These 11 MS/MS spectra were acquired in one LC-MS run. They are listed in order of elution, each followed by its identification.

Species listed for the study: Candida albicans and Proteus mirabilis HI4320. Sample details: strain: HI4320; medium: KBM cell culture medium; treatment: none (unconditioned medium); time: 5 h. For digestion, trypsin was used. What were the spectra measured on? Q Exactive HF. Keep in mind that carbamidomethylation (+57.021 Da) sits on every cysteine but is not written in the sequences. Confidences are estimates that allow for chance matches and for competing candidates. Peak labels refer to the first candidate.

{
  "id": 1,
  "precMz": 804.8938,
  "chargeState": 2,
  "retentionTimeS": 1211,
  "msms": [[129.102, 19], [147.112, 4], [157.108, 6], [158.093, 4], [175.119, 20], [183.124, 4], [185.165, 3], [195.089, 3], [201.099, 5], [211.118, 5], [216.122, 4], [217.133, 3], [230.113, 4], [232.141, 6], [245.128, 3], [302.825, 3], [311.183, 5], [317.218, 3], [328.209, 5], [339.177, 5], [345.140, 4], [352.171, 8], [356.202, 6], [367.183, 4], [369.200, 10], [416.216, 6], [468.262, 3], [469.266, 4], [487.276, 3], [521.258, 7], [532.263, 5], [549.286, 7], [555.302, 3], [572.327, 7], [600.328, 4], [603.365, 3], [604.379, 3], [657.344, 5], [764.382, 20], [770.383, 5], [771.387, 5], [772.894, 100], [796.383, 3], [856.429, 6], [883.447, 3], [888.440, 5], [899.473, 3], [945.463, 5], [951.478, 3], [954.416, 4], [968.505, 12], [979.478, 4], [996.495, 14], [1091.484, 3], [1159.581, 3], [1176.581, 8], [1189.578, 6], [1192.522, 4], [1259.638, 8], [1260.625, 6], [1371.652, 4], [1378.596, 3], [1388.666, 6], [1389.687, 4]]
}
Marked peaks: y1 175.119; y2 232.141; y3 369.200; b4 356.202; b6 600.328; b7 657.344; b11 996.495; y1-H2O 157.108; y1-NH3 158.093; y3-NH3 352.171; y5-CH4SO 549.286; y9-CH4SO 888.440; y10-CH4SO 945.463; y12-CH4SO 1189.578; y13-CH4SO 1260.625; b2-NH3 211.118; b4-NH3 339.177; b11-NH3 979.478; b13-CH4SO 1176.581; a4 328.209; a6 572.327; a11 968.505; precursor-CH4SO++ 772.894; precursor-NH3++ 796.383
Peptide call: RAGAPFGPGANPM(+15.99)HGR, strong, 90%
Modifications: oxidation on M13 | Explained intensity: 58% | Species: Proteus mirabilis | Measured neutral mass: 1607.773 Da | Residues whose order the peaks leave open: R1-A4, P5-F6, P8-N11, P12-M13

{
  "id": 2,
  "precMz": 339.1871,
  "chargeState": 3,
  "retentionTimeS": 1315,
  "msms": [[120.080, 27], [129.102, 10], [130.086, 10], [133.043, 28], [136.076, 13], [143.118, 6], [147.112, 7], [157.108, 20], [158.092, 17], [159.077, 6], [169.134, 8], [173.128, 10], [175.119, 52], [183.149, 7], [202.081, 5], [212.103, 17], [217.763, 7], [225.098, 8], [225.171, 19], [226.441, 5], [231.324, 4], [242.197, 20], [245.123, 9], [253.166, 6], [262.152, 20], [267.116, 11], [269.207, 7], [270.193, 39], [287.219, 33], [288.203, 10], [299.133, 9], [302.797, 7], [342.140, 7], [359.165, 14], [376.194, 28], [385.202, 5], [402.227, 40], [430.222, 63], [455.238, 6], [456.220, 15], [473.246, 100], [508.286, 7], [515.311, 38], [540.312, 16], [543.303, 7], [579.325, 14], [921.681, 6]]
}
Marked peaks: y1 175.119; y2 262.152; y3 376.194; y4 473.246; b2 270.193; b3 430.222; b4 543.303; y1-H2O 157.108; y1-NH3 158.092; y2-NH3 245.123; y3-NH3 359.165; y4-H2O 455.238; y4-NH3 456.220; b2-NH3 253.166; a2 242.197; a3 402.227; a4 515.311; int NS 202.081; int PN 212.103; int PNS 299.133; imm C(cam) 133.043
Peptide call: RICLPNSR, very strong, 99%
Modifications: only the fixed ones | Explained intensity: 67% | Species: Proteus mirabilis | Measured neutral mass: 1014.539 Da | Residues whose order the peaks leave open: R1-I2

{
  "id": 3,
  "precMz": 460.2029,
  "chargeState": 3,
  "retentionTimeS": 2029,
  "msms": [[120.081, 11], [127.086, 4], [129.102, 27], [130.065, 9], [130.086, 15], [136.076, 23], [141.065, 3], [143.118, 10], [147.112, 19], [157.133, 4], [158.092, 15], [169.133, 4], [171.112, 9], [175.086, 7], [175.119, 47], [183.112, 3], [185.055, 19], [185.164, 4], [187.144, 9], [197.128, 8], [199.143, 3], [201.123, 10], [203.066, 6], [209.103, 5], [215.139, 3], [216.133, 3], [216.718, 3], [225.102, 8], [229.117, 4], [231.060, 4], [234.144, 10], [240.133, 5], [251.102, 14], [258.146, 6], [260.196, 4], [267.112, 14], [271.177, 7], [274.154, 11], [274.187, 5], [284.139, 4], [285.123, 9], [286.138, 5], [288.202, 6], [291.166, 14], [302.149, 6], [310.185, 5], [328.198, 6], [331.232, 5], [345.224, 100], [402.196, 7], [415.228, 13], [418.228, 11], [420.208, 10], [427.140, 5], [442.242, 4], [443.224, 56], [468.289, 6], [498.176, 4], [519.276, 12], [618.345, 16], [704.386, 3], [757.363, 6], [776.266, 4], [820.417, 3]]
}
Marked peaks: y1 147.112; y2 260.196; y3 331.232; y4 468.289; y6 757.363; b2 231.060; y1-H2O 129.102; y1-NH3 130.086; a2 203.066; imm Y 136.076
Peptide call: DDIDYCEHALK, strong, 90%
Modifications: only the fixed ones | Explained intensity: 17% | Species: Proteus mirabilis | Measured neutral mass: 1377.587 Da | Residues whose order the peaks leave open: I3-Y5, C6-E7

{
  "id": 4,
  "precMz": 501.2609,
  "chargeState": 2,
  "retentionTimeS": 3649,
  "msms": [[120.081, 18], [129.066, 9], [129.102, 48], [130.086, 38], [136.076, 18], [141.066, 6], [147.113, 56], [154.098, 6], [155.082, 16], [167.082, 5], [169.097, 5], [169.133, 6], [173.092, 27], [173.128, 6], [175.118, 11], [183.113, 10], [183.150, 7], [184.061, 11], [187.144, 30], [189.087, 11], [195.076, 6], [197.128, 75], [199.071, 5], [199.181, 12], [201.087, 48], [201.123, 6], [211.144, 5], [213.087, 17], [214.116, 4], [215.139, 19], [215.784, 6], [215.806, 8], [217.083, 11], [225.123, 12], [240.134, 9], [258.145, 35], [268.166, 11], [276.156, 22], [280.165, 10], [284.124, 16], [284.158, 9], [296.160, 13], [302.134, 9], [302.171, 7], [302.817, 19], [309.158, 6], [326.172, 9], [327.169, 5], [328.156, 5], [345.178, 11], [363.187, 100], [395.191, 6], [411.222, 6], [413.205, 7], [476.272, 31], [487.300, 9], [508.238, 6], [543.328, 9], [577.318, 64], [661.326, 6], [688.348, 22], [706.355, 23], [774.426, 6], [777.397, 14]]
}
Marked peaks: y1 147.113; y2 276.156; y3 363.187; y4 476.272; y5 577.318; y6 706.355; y7 777.397; b2 225.123; b3 296.160; y1-H2O 129.102; y1-NH3 130.086; y2-H2O 258.145; y3-H2O 345.178; y6-H2O 688.348; b5-H2O 508.238; a2 197.128; a3 268.166; int AE-CO 173.092; int LS-CO 173.128; int LS-H2O 183.113; int TL-CO 187.144; int SE-CO 189.087; int SE-H2O 199.071; int AE 201.087; int LS 201.123; int TL 215.139; int SE 217.083; int AET-H2O 284.124; int TLS-H2O 284.158; int AET 302.134; int TLS 302.171
Peptide call: (-17.03)-QLAETLSEK, very strong, 99%
Modifications: cyclisation to pyroglutamate on the N-terminus | Explained intensity: 73% | Species: Proteus mirabilis | Measured neutral mass: 1000.507 Da | Residues whose order the peaks leave open: Q1-L2

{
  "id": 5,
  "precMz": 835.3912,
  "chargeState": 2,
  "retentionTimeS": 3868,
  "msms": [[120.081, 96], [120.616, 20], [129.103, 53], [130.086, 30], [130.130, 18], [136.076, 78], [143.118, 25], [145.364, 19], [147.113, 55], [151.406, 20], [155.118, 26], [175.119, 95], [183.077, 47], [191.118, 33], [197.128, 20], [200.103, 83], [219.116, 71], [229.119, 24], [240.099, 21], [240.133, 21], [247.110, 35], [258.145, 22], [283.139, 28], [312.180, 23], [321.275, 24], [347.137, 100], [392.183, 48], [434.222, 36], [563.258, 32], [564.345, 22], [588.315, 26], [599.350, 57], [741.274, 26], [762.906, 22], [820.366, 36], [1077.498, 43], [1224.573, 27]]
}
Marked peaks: y1 147.113; y4 434.222; y5 563.258; y7 820.366; y10 1077.498; y11 1224.573; b2 200.103; b3 347.137; y1-H2O 129.103; y1-NH3 130.086; y2-H2O 258.145; b2-NH3 183.077; b3-CH4SO 283.139; int M(+15.99)V-CO 219.116; int M(+15.99)V 247.110; imm F 120.081
Peptide call: AQM(+15.99)VFGSIEQEASEK, very strong, 99%
Modifications: oxidation on M3 | Explained intensity: 54% | Species: Proteus mirabilis | Measured neutral mass: 1668.768 Da | Residues whose order the peaks leave open: A1-Q2, G6-I8, E9-Q10, A12-E14

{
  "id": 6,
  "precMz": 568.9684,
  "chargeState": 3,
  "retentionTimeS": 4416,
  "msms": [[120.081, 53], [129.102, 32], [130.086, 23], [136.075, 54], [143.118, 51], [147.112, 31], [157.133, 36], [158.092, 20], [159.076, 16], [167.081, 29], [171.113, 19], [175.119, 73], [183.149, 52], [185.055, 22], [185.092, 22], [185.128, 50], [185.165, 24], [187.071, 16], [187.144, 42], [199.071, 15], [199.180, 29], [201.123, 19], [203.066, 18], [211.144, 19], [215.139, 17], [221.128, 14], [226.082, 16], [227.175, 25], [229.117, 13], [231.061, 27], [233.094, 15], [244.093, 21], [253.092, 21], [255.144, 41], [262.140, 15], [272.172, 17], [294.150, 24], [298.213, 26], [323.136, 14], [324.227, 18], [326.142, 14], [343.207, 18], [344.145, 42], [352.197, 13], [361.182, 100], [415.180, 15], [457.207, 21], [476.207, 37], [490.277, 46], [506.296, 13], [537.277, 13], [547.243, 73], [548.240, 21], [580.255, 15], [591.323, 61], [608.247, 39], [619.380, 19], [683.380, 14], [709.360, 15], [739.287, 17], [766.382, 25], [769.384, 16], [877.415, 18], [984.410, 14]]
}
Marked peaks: y1 147.112; y6 709.360; y7 766.382; b2 231.061; b3 344.145; b4 415.180; y1-H2O 129.102; y1-NH3 130.086; y8-NH3 877.415; a2 203.066
Peptide call: DDLALIAVQGPHAQEK, strong, 90%
Modifications: none | Explained intensity: 14% | Species: Proteus mirabilis | Measured neutral mass: 1703.883 Da | Residues whose order the peaks leave open: L5-Q9, P11-E15
Apparently also in the isolation window: TIHNAVEIQHADNQLTFAPR (4+, m/z 569.54): y1 175.119; b2 215.139; y2 272.172; y3 343.207; b3 352.197; y4 490.277; b5 537.277; y5 591.323

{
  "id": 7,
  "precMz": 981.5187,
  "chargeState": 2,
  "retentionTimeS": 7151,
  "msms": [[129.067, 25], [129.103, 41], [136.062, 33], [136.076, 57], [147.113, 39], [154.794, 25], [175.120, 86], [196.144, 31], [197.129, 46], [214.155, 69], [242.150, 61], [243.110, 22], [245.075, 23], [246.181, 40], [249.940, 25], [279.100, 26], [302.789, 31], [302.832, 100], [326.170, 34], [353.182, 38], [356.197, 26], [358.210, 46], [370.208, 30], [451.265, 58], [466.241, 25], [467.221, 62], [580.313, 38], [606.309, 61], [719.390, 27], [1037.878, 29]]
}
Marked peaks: y1 147.113; y2 246.181; y6 606.309; y7 719.390; b2 242.150; b3 370.208; y1-H2O 129.103; b3-NH3 353.182; b4-H2O 466.241; b4-NH3 467.221; b5-NH3 580.313; a2 214.155
Peptide call: QIQNLQTQFAAISSADVK, strong, 90%
Modifications: none | Explained intensity: 42% | Species: Proteus mirabilis | Measured neutral mass: 1961.023 Da | Residues whose order the peaks leave open: Q1-I2, N4-A11, S13-D16

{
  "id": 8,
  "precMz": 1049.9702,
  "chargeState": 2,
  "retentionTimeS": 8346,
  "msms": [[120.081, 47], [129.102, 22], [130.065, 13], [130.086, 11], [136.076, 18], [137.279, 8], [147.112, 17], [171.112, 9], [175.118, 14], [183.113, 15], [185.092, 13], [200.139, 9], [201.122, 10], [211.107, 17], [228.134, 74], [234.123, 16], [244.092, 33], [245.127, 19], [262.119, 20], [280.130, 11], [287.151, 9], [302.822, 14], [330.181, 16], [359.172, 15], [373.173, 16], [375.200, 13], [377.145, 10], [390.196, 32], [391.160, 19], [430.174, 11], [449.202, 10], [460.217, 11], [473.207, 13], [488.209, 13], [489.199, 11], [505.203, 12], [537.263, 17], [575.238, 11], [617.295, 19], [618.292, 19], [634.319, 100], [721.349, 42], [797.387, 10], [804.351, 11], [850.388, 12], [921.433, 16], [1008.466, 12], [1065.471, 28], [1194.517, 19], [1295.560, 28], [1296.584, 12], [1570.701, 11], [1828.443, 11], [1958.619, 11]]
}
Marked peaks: y1 147.112; y3 390.196; y4 537.263; y5 634.319; y6 721.349; y7 850.388; y8 921.433; y9 1008.466; y10 1065.471; y11 1194.517; y12 1295.560; b2 228.134; b3 375.200; b5 618.292; b6 804.351; y1-H2O 129.102; y1-NH3 130.086; y3-NH3 373.173; y5-NH3 617.295; b2-NH3 211.107; b4-NH3 473.207; a2 200.139; int SP 185.092; int NF-CO 234.123; int DQ 244.092; int PF 245.127; int NF 262.119; int PFN 359.172; int NFD 377.145; int FDQ 391.160; int PFNE 488.209; int NFDQ 505.203; imm F 120.081
Peptide call: LNFDQWTEGSAESPFNEK, very strong, 99%
Modifications: none | Explained intensity: 76% | Species: Proteus mirabilis | Measured neutral mass: 2097.926 Da | Residues whose order the peaks leave open: L1-N2, D4-Q5, N16-E17

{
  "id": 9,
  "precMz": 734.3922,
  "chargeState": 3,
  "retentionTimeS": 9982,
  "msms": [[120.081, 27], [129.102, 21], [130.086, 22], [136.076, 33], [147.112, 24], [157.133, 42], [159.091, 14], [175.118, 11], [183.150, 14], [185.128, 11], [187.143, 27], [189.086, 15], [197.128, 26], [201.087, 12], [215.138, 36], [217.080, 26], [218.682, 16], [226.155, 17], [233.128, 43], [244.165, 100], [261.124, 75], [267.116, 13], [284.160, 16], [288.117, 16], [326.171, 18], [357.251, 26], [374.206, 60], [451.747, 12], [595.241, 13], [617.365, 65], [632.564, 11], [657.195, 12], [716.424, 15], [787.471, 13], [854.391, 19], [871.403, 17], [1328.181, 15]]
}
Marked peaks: y1 147.112; y2 244.165; y3 357.251; y5 617.365; y6 716.424; y7 787.471; b2 185.128; b8 871.403; y1-H2O 129.102; y1-NH3 130.086; y2-H2O 226.155; b8-NH3 854.391; a2 157.133; int TL-CO 187.143; int SE-CO 189.086; int VP 197.128; int EA 201.087; int TL 215.138; int SE 217.080; int PY-CO 233.128; int PY 261.124; int SEA 288.117; int PYL 374.206; imm Y 136.076
Peptide call: ALDNNTLEITLSEAVPYLPK, strong, 90%
Modifications: none | Explained intensity: 80% | Species: Proteus mirabilis | Measured neutral mass: 2200.155 Da | Residues whose order the peaks leave open: A1-L2, D3-E8, I9-E13, P16-Y17

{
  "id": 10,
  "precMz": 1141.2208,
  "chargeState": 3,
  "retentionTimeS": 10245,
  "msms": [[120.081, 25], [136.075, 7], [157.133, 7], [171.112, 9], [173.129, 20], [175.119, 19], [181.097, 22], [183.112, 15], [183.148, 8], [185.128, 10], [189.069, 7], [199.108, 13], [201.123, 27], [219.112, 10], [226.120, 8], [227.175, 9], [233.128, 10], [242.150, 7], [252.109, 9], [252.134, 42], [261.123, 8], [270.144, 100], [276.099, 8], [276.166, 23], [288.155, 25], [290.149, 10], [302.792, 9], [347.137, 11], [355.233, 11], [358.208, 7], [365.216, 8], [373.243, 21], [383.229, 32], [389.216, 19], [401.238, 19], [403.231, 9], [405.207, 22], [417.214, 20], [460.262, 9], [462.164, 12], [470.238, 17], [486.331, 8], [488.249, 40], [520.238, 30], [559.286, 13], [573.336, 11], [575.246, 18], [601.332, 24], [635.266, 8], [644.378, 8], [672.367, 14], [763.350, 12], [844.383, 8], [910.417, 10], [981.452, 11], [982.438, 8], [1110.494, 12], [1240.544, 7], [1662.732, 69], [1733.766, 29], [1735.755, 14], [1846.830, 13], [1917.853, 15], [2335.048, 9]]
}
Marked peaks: y1 175.119; y2 276.166; y3 405.207; y4 520.238; y5 635.266; y6 763.350; y7 910.417; y8 981.452; y9 1110.494; y13 1662.732; y14 1733.766; y15 1846.830; y16 1917.853; b2 201.123; b3 288.155; b4 401.238; y4-NH3++ 252.109; b2-H2O 183.112; b3-H2O 270.144; b4-H2O 383.229; a2 173.129; a4 373.243; int AL-CO 157.133; int PT-CO 171.112; int PT-H2O 181.097; int AL 185.128; int GM 189.069; int PT 199.108; int AF 219.112; int LI 227.175; int PY-CO 233.128; int PY 261.123; int SGM 276.099; int AFA 290.149; int SGMA 347.137; int AFAI 403.231; int PTAF 417.214; int PTAFA 488.249; int PTAFAI 601.332; imm F 120.081; imm Y 136.075
Peptide call: LSSLIDSGMALPTAFAIAPYYEEAFKDDETR, very strong, 99%
Modifications: none | Explained intensity: 74% | Species: Proteus mirabilis | Measured neutral mass: 3420.641 Da | Residues whose order the peaks leave open: L1-S2, I5-F15, P19-E22

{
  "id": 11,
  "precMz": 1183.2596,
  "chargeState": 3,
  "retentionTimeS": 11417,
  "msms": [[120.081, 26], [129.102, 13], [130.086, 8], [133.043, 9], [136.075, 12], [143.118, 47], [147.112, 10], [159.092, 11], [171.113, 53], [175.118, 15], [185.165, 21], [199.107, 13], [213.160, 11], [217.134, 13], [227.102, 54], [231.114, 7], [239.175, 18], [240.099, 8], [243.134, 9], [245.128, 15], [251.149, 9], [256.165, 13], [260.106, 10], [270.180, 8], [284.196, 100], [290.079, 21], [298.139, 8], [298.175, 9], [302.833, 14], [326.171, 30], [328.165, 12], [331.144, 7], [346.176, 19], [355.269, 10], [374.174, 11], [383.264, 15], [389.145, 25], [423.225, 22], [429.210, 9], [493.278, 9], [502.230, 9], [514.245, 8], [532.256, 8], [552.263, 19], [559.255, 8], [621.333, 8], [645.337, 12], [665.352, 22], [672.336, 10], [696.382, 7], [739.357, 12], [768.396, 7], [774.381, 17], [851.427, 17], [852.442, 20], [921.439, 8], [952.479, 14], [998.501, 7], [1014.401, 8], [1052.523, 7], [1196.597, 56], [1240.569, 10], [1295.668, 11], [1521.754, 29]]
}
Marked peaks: y1 147.112; y3 423.225; y4 552.263; y5 665.352; y6 851.427; y7 952.479; y9 1196.597; y10 1295.668; y12 1521.754; b2 171.113; b3 284.196; b4 383.264; b6 672.336; y1-H2O 129.102; y1-NH3 130.086; a2 143.118; a4 355.269; int LV-CO 185.165; int PE-CO 199.107; int LV 213.160; int FP-CO 217.134; int PE 227.102; int MV 231.114; int IE 243.134; int FP 245.128; int HL 251.149; int VC 260.106; int CE 290.079; int PEV 326.171; int PFT-H2O 328.165; int PFT 346.176; int VCE 389.145; int WLE 429.210; int HLIE 493.278; int LVCE 502.230; int PFTW 532.256; int PFTWL 645.337; int PFTWLE 774.381; imm F 120.081; imm C(cam) 133.043; imm W 159.092
Peptide call: GILVCEVGNSMVHLIEQFPEVPFTWLEFEK, strong, 90%
Modifications: only the fixed ones | Explained intensity: 78% | Species: Proteus mirabilis | Measured neutral mass: 3546.757 Da | Residues whose order the peaks leave open: G1-I2, C5-E6, V7-F18, P19-E20, P22-F23, F28-E29